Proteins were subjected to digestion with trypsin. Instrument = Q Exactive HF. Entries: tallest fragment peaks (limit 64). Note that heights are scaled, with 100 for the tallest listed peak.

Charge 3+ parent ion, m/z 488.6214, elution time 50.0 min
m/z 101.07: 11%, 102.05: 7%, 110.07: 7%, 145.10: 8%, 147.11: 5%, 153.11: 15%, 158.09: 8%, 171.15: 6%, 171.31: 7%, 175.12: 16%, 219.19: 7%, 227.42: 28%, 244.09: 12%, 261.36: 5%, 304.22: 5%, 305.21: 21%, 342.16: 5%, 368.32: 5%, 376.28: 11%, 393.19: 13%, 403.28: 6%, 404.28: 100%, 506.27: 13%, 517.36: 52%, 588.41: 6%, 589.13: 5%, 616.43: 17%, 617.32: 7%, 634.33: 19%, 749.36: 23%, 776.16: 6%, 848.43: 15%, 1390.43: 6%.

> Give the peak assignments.
imm Q 101.07
y1-17 158.09
y1 175.12
internal-DQ 244.09
whole tag 305.21
a1 376.28
y3 393.19
b1 404.28
y4 506.27
b2 517.36
b3 616.43
y5-17 617.32
y5 634.33
y6 749.36
y7 848.43

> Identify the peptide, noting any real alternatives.
(+304.21)-VLVVDQLSMR (almost certain, 99%)

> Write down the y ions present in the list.
y1, y3, y4, y5, y6 and y7.

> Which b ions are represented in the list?
b1, b2 and b3.

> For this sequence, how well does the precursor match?
The deviation from the calculated m/z of 488.6234 is -4.1 ppm.

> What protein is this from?
Syntaxin-binding protein 1 (STXBP1, A0A452F4N4), residues 30 to 39 (not unique: other genes encoding it, 2).